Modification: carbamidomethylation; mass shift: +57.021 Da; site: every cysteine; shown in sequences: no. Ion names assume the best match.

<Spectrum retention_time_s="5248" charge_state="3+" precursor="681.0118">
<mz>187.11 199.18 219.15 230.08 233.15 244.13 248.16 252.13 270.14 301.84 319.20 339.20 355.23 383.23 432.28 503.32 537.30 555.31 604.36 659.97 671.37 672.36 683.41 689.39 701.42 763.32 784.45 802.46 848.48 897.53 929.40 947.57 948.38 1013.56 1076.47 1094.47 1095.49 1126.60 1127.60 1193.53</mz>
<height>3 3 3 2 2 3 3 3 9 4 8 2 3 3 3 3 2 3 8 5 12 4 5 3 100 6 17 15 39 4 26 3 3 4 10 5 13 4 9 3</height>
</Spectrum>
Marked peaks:
  248.16 y2 +TK
  319.20 y3 +A
  432.28 y4 +I
  503.32 y5 +A
  604.36 y6 +T
  701.42 y7 +P
  848.48 y8 +F
  947.57 y9 +V
  763.32 b8
  1094.47 b11 +PSF
  1193.53 b12 +V
  683.41 y7-H2O
  929.40 b10-H2O
  1076.47 b11-H2O
  252.13 int. PTA-H2O
  270.14 int. PTA
  383.23 int. PTAI
  555.31 int. PTAIAT
Peptide candidates:
- LGFAGN(deam)DSPSFVFPTAIATK (fair)
Neutral mass: 2040.014 Da

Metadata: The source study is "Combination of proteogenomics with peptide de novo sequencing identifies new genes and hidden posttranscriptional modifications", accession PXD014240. The sample analysed here came from Sordaria macrospora. Sample details: strain: R19027 (wild type); genotype: wild type; genome: PRJNA391581; material: mycelium; time: 7 days; medium: BMM liquid medium; method: trypsin digestion, pH 8. Proteolysis: trypsin.